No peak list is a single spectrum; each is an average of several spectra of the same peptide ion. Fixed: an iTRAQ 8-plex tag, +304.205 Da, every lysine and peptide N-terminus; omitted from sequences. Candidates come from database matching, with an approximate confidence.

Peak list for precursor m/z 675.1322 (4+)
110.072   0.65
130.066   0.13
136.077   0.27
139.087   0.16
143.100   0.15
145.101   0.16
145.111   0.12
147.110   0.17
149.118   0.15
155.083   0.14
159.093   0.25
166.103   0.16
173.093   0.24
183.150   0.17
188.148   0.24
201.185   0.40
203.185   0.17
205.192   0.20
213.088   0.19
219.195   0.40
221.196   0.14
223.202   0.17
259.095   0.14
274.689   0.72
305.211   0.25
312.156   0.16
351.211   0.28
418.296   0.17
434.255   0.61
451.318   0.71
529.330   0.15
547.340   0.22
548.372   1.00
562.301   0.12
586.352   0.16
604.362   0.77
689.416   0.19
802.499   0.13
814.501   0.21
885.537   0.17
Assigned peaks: y1 451.318, y2 548.372, y2++ 274.689, b1 434.255, b2 547.340, b3 604.362, b5 814.501, b6 885.537, b2-H2O 529.330, b3-H2O 586.352, int AT-CO 145.101, int GP 155.083, int AT 173.093, int PD 213.088, int PDV 312.156, int PDVLH 562.301, imm H 110.072, imm W 159.093, tag ion 305.211
Peptide call: EIGPLATPDVLHWTDSLPK - 90%
PTMs: only the fixed ones
Monoisotopic mass: 2696.4999 Da
Matched intensity: 62%
From protein: Acetyl-coenzyme A synthetase (acs, P27550)
Position in protein: 586-604
Taxon: Escherichia coli
Residues whose order the peaks leave open: P4-L5, T7-L17

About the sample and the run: Species sampled: Escherichia coli. Fragmentation by HCD.